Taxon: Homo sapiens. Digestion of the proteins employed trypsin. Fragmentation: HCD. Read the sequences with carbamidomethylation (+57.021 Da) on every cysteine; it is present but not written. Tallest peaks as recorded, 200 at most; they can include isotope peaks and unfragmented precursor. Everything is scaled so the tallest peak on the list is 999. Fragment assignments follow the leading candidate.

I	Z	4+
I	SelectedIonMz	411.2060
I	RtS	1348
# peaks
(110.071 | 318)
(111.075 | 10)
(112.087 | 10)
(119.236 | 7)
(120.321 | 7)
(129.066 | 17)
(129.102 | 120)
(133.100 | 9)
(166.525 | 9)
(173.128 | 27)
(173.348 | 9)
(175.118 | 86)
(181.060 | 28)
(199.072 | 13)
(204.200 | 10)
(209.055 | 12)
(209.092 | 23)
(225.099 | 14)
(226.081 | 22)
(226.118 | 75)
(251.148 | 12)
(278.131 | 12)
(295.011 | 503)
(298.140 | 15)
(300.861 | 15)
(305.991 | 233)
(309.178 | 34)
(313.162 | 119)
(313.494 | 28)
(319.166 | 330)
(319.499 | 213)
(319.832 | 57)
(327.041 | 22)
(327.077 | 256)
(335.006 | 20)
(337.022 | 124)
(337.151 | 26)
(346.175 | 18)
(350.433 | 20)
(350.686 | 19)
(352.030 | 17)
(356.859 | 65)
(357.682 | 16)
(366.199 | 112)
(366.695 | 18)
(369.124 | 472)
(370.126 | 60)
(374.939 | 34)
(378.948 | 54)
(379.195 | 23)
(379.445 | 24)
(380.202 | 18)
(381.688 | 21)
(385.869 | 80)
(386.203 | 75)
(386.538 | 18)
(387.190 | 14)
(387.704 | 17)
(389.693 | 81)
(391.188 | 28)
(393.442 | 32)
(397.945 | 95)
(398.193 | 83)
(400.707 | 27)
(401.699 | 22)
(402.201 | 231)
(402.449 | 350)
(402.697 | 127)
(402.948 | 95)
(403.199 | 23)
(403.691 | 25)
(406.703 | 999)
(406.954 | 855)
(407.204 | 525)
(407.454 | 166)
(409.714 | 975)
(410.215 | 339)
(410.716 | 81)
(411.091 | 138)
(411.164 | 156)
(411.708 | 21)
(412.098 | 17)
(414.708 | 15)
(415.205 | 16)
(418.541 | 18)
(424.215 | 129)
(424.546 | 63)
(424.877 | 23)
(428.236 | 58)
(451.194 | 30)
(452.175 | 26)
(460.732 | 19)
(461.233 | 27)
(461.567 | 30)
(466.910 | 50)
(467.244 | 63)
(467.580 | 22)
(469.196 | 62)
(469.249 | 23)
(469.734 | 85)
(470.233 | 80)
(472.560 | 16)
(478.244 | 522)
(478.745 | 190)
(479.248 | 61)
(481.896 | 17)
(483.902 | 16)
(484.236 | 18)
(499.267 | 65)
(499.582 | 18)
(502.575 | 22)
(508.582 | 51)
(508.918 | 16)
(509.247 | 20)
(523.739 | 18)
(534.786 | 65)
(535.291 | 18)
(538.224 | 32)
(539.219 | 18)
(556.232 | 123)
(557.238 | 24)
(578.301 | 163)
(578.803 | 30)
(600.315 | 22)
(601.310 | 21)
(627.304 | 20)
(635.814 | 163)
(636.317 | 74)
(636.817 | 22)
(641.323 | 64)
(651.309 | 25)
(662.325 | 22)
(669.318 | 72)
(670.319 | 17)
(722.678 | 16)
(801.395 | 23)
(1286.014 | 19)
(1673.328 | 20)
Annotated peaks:
- 175.118: y1
- 309.178: y5^2
- 366.199: y6^2
- 478.244: y8^2
- 319.166: y8^3
- 534.786: y9^2
- 356.859: y9^3
- 578.301: y10^2
- 385.869: y10^3
- 635.814: y11^2
- 424.215: y11^3
- 466.910: y12^3
- 350.433: y12^4
- 378.948: y13^4
- 428.236: y3-NH3
- 499.267: y4-NH3
- 600.315: y5-NH3
- 357.682: y6-NH3^2
- 801.395: y7-NH3
- 400.707: y7-H2O^2
- 469.734: y8-NH3^2
- 627.304: y11-NH3^2
- 226.081: b2-H2O
- 556.232: b5-H2O
- 669.318: b6-H2O
- 403.691: b7-H2O^2
- 406.703: precursor-H2O^4
- 406.954: precursor-NH3^4
- 225.099: int(HS)
- 251.148: int(LH)
- 110.071: imm(H)
- 112.087: imm(R-NH3)
- 111.075: imm(H) 13C
- 319.499: y8^3 13C
- 319.832: y8^3 13C2
- 350.686: y12^4 13C
- 379.195: y13^4 13C
- 379.445: y13^4 13C2
- 386.203: y10^3 13C
- 386.538: y10^3 13C2
- 407.204: precursor-NH3^4 13C
- 407.454: precursor-NH3^4 13C2
- 424.546: y11^3 13C
- 424.877: y11^3 13C2
- 467.244: y12^3 13C
- 467.580: y12^3 13C2
- 470.233: y8-NH3^2 13C
- 478.745: y8^2 13C
- 479.248: y8^2 13C2
- 535.291: y9^2 13C
- 557.238: b5-H2O 13C
- 578.803: y10^2 13C
- 636.317: y11^2 13C
- 636.817: y11^2 13C2
- 670.319: b6-H2O 13C
Top hit: ENKDSLHSNTANRR
Certainty: 0.99
Mods: none
Molecular formula: C64H108N26O25
Calculated mass: 1640.7979 Da
Error: -1.8 ppm
Backbone bonds with an ion: 9 of 13
Protein match: Voltage-dependent calcium channel gamma-2 subunit (CACNG2, Q9Y698)
Species: Homo sapiens